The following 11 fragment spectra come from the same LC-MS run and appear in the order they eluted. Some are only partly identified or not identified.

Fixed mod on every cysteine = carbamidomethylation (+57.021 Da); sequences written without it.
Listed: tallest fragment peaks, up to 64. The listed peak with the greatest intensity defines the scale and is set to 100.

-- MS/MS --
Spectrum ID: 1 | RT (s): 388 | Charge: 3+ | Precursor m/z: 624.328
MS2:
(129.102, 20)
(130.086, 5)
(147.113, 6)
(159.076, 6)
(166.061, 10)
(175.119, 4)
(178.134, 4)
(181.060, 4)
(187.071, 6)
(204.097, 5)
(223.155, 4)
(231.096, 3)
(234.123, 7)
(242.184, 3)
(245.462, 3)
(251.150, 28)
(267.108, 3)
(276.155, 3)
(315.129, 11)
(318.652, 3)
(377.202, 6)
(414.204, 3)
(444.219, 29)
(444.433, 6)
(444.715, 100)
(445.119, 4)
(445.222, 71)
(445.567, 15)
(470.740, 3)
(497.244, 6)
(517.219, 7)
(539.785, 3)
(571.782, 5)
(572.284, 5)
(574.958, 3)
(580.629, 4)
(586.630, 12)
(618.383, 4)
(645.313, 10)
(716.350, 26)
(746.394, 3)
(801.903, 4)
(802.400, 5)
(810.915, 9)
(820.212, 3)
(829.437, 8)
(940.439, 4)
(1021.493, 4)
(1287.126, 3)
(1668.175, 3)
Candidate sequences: {"LHETLKQCQDLKTEK": 0.99}
Mods: only the fixed ones | Molecular formula: C79H135N23O27S | From protein: Nuclear mitotic apparatus protein 1 (NUMA1, Q14980)
Matched peaks: {"y1-H2O": 129.10, "y1-NH3": 130.09, "y1": 147.11, "a2": 223.16, "b2": 251.15, "y2": 276.16, "y3": 377.20, "b8-NH3^2": 497.24, "y14^3": 586.63, "y5": 618.38, "y12^2": 746.39, "y13-H2O^2": 801.90, "y13-NH3^2": 802.40, "y13^2": 810.92, "y8": 1021.49}

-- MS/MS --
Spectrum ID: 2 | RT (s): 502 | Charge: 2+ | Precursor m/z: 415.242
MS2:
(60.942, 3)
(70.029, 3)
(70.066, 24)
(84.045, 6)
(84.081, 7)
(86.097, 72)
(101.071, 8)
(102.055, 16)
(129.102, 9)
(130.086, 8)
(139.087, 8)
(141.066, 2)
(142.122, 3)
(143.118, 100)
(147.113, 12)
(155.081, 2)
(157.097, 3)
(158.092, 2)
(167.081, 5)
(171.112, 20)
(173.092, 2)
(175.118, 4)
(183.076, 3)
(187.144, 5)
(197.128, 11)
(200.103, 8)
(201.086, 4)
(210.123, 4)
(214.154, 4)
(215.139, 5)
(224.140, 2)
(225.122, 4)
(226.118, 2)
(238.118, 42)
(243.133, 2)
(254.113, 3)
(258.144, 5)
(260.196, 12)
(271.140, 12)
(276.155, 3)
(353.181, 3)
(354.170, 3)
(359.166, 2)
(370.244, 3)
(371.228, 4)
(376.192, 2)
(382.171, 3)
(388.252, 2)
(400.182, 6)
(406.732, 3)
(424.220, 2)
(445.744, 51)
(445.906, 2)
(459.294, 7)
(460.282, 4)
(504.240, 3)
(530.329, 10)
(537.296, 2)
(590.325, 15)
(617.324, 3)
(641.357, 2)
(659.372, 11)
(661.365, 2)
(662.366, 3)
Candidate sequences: {"GLEAAQIK": 0.99}
Mods: none | Molecular formula: C36H64N10O12 | From protein: Nuclear mitotic apparatus protein 1 (NUMA1, Q14980)
Matched peaks: {"imm(E-H2O)": 84.05, "imm(K-NH3)": 84.08, "imm(L/I)": 86.10, "imm(Q)": 101.07, "imm(E)": 102.06, "y1-H2O": 129.10, "y1-NH3": 130.09, "a2": 143.12, "y1": 147.11, "b2": 171.11, "internal-EA-CO": 173.09, "internal-EA-H2O": 183.08, "internal-AQ": 200.10, "internal-EA": 201.09, "internal-LE-CO": 215.14, "internal-LE-H2O": 225.12, "internal-LE": 243.13, "y2": 260.20, "internal-AAQ": 271.14, "b4-H2O": 353.18, "y3-H2O": 370.24, "y3-NH3": 371.23, "y3": 388.25, "internal-EAAQ": 400.18, "p-NH3^2": 406.73, "b5-H2O": 424.22, "y4": 459.29, "y5": 530.33, "y6-H2O": 641.36, "y6": 659.37}

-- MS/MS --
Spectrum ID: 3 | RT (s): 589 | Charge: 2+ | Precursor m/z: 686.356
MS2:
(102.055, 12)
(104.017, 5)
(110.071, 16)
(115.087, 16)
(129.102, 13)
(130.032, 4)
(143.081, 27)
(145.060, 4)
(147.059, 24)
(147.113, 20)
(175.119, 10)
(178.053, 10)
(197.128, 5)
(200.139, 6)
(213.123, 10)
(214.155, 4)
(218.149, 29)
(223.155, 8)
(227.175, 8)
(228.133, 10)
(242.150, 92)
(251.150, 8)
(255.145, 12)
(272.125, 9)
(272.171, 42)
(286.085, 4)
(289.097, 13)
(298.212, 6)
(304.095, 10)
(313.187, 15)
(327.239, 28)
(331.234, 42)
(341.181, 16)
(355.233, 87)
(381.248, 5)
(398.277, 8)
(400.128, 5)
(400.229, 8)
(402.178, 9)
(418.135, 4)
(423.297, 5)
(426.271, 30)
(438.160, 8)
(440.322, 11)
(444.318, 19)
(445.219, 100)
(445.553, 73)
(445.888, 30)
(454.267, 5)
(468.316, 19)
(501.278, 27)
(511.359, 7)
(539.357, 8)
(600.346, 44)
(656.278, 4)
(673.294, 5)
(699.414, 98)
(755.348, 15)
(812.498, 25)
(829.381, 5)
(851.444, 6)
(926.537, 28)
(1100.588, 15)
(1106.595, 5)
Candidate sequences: no reliable match

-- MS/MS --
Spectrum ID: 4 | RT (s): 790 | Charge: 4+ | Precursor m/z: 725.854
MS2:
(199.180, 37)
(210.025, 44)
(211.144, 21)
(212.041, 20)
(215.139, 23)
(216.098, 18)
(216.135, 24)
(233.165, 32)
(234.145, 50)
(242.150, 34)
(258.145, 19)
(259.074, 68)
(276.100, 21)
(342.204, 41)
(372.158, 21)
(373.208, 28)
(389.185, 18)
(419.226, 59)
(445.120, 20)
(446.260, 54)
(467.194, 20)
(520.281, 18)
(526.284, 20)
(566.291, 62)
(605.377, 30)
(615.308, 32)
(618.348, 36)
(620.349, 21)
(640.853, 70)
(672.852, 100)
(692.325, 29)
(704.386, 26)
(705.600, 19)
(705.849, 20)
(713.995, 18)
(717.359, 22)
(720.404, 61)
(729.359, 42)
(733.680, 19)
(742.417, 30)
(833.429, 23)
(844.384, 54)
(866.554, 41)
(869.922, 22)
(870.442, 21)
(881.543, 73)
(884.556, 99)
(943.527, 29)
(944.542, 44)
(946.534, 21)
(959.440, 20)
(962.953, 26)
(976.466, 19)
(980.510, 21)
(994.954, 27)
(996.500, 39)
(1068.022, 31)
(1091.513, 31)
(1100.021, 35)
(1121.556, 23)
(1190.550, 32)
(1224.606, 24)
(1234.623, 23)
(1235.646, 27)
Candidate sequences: {"QM[+15.9949]LQGKPLADTM[+15.9949]RPDTLQDYFGQSK": 0.90}
Mods: oxidation on M2 and oxidation on M12 | Molecular formula: C124H198N34O42S2 | From protein: ATPase WRNIP1 (WRNIP1, Q96S55)
Matched peaks: {"y2-H2O": 216.14, "y2": 234.15, "b2-NH3": 259.07, "b2": 276.10, "b3-NH3": 372.16, "b3": 389.19, "y4": 419.23, "y5": 566.29, "y6": 729.36, "y19^3": 733.68, "y7": 844.38, "y16^2": 959.44, "y17-CH4SO^2": 962.95, "y17^2": 994.95, "y19-CH4SO^2": 1068.02, "y19-NH3^2": 1091.51, "y19^2": 1100.02}

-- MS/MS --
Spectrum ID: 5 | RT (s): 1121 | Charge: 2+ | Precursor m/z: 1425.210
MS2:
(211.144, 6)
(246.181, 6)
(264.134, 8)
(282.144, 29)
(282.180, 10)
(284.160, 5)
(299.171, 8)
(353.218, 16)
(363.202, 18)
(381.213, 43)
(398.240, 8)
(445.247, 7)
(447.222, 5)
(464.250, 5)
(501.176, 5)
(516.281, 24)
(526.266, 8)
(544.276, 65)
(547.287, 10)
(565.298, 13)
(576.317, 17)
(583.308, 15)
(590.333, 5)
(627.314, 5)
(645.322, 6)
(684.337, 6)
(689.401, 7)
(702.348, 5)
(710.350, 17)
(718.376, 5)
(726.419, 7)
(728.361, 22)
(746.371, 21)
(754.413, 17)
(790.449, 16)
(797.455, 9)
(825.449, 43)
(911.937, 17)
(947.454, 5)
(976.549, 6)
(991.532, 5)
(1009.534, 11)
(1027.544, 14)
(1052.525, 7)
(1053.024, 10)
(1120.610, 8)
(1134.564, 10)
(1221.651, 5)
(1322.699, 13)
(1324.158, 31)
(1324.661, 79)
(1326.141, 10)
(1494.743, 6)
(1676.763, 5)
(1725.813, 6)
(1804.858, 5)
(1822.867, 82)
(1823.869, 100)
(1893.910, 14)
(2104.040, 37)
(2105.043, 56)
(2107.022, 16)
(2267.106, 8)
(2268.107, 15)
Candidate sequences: no confident match

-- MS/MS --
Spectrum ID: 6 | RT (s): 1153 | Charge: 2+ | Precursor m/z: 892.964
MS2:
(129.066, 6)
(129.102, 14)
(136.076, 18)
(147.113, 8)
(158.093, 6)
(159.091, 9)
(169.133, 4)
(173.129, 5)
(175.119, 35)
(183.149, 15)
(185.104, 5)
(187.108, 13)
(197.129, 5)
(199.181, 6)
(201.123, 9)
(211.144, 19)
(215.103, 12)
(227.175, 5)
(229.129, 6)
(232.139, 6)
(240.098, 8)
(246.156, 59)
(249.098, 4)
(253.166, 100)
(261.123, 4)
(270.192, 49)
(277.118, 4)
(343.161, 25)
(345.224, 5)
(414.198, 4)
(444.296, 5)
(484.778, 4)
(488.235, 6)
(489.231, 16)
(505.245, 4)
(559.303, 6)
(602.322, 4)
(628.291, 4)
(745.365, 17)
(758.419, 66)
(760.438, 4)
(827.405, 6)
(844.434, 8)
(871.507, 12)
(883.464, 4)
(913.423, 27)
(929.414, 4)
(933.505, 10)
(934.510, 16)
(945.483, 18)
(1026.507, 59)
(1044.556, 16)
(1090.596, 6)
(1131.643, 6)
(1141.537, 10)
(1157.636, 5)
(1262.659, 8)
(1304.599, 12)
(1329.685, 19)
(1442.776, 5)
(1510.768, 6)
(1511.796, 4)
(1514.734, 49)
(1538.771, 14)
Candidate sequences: none found

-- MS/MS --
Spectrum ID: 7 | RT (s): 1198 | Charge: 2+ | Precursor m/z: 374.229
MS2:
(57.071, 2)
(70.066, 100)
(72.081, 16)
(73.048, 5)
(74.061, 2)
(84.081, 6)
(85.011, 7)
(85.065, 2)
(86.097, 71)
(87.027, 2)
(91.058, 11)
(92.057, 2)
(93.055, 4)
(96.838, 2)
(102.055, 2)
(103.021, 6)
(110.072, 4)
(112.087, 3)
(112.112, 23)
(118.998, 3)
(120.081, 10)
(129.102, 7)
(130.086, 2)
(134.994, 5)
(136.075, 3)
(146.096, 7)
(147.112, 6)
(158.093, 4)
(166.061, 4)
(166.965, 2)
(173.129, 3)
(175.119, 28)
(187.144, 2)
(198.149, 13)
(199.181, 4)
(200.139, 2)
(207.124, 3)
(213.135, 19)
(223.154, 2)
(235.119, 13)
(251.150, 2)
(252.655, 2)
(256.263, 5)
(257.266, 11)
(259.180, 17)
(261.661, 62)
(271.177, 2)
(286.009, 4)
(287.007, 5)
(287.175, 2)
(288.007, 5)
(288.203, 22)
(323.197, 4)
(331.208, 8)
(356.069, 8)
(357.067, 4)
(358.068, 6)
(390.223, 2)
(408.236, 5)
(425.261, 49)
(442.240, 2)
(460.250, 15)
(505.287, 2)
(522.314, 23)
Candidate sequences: none found

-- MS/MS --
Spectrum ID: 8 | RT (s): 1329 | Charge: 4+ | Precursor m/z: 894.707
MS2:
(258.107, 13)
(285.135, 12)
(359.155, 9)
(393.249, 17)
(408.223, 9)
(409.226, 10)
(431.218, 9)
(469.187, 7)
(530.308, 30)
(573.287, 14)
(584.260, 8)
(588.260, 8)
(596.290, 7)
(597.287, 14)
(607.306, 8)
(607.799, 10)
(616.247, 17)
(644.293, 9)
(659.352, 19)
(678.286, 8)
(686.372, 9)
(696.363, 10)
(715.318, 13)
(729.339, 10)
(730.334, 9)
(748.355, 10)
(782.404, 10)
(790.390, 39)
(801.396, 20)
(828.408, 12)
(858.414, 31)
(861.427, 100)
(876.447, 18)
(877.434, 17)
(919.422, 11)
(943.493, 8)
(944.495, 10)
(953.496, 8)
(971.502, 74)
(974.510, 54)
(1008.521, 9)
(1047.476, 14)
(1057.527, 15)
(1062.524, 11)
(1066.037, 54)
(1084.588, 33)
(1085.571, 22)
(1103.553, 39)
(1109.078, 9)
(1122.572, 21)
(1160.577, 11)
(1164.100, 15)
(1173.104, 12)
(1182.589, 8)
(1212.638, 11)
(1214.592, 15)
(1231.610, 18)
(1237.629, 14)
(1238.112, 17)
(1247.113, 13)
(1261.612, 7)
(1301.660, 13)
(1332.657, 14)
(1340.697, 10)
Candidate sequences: {"KTVEDLDGLIQQIYRDQDLTQEIAMEHFVK": 0.99}
Mods: none | Molecular formula: C157H251N41O52S | From protein: A-kinase anchor protein 8-like (AKAP8L, Q9ULX6)
Matched peaks: {"internal-QE": 258.11, "internal-HF": 285.14, "internal-TQE": 359.16, "y3": 393.25, "y7^2": 431.22, "internal-AMEH": 469.19, "y4": 530.31, "b5": 573.29, "y10-H2O^2": 607.31, "y10-NH3^2": 607.80, "y5": 659.35, "b6": 686.37, "b20^3": 782.40, "y6": 790.39, "b7": 801.40, "b8": 858.41, "y7": 861.43, "b16^2": 944.50, "b9-H2O": 953.50, "b9": 971.50, "y8": 974.51, "b17^2": 1008.52, "b18-NH3^2": 1057.53, "b18^2": 1066.04, "b10": 1084.59, "y9": 1103.55, "b19^2": 1122.57, "b20-H2O^2": 1164.10, "b20^2": 1173.10, "y19^2": 1182.59, "b11": 1212.64, "y10-NH3": 1214.59, "y10": 1231.61, "b22^2": 1301.66, "y11": 1332.66, "b12": 1340.70}

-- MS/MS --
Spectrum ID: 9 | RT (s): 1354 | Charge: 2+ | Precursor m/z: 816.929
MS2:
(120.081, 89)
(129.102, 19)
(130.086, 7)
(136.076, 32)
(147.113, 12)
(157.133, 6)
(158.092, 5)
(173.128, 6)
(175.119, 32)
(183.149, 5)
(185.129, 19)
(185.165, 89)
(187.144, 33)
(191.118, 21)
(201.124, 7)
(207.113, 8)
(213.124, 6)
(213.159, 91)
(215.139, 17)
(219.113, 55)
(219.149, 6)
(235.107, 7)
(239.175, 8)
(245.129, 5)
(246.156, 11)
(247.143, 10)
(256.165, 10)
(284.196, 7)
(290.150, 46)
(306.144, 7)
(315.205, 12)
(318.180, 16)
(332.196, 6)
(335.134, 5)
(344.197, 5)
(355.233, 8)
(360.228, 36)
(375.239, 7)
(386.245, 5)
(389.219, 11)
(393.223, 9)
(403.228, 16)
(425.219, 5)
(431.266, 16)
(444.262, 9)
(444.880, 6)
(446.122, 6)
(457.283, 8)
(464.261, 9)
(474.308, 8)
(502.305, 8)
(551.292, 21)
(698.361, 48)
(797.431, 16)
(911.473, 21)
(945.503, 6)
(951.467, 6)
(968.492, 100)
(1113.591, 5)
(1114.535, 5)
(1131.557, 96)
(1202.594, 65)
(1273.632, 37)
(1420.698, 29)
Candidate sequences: {"LVFAAYGNVFSAFAR": 0.99}
Mods: none | Molecular formula: C79H113N19O19 | From protein: WD repeat-containing protein 36 (WDR36, Q8NI36)
Matched peaks: {"imm(F)": 120.08, "imm(Y)": 136.08, "y1-NH3": 158.09, "y1": 175.12, "a2": 185.17, "internal-FA-CO": 191.12, "internal-AY-CO": 207.11, "b2": 213.16, "internal-FA": 219.11, "internal-VF-CO": 219.15, "internal-AY": 235.11, "y2": 246.16, "internal-VF": 247.14, "internal-FAA": 290.15, "internal-AAY": 306.14, "internal-VFA": 318.18, "internal-YGN": 335.13, "b3": 360.23, "internal-VFAA": 389.22, "y3": 393.22, "b4": 431.27, "y4": 464.26, "a5": 474.31, "b5": 502.31, "y5": 551.29, "y6": 698.36, "y7": 797.43, "y8": 911.47, "y9-NH3": 951.47, "y9": 968.49, "y10-NH3": 1114.54, "y10": 1131.56, "y11": 1202.59, "y12": 1273.63, "y13": 1420.70}

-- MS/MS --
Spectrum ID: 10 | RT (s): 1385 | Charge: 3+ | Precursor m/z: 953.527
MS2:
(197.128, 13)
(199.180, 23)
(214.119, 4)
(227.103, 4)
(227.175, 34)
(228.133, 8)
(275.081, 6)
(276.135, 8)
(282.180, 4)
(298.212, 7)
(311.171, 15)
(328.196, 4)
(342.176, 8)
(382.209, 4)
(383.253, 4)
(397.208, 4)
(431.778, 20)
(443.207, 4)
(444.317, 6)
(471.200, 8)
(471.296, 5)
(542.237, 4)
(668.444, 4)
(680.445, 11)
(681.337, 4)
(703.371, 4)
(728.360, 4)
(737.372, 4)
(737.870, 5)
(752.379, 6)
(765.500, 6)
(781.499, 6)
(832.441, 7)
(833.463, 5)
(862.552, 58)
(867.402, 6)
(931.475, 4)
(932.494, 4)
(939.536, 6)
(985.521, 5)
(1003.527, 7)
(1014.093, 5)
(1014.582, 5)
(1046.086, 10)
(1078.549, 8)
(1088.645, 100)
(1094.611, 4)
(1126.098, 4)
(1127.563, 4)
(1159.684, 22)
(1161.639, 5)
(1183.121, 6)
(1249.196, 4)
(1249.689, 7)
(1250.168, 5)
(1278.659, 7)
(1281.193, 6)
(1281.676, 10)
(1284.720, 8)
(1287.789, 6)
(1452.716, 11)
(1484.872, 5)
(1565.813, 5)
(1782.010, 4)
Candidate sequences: {"LLAPVNCPIADFLM[+15.9949]KAPEPPPALIVR": 0.90}
Mods: oxidation on M14 | Molecular formula: C132H216N32O34S2 | From protein: 3'-5' RNA helicase YTHDC2 (YTHDC2, Q9H6S0)
Matched peaks: {"internal-PV": 197.13, "a2": 199.18, "internal-VN": 214.12, "internal-PE": 227.10, "b2": 227.18, "internal-NC": 275.08, "internal-LAP": 282.18, "b3": 298.21, "internal-PVN": 311.17, "internal-APVN": 382.21, "y7^2": 383.25, "internal-PIAD": 397.21, "y8^2": 431.78, "internal-PVNC": 471.20, "y6": 668.44, "internal-PVNCPI": 681.34, "y7": 765.50, "y8": 862.55, "y19-CH4SO^2": 1014.09, "y19^2": 1046.09, "y10": 1088.65, "y20^2": 1126.10, "y11": 1159.68, "y21^2": 1183.12, "y23^2": 1281.19, "y12": 1287.79}

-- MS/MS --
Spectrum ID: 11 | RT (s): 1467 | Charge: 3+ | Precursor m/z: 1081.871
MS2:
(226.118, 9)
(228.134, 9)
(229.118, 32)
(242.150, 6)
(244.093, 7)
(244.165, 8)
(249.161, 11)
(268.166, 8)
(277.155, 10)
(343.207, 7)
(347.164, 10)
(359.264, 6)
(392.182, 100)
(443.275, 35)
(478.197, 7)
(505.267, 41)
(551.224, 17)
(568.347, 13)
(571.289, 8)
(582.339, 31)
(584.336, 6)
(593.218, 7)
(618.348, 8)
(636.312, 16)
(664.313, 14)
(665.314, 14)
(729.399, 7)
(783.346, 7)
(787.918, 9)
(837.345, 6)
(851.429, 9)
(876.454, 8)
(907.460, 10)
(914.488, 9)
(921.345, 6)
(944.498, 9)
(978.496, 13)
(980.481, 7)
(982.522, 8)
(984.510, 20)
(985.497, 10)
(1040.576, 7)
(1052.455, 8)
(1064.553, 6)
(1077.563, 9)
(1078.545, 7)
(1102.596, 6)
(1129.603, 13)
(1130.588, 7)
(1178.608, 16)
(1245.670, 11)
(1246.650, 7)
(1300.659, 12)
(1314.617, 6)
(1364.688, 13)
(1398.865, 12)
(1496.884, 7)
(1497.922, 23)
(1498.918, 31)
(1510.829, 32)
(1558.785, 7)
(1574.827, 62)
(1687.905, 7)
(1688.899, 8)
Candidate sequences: {"DLYLISQMDSDQFIPIWTVANM[+15.9949]EEIKK": 0.90}
Mods: oxidation on M22 | Molecular formula: C146H227N33O46S2 | From protein: La-related protein 4 (LARP4, Q71RC2)
Matched peaks: {"b2": 229.12, "b3": 392.18, "internal-SDQF": 478.20, "b4": 505.27, "b5": 618.35, "y13^2": 787.92, "y7": 907.46, "y8": 978.50, "y9": 1077.56, "y10": 1178.61, "y11": 1364.69, "y13-CH4SO": 1510.83, "y13": 1574.83, "y14": 1687.91, "y14 isotope": 1688.90}

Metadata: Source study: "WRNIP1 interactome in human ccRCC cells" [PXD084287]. The sample was obtained from Homo sapiens. Proteins were subjected to digestion with trypsin. MS instrument: Q Exactive HF | fragmentation: HCD.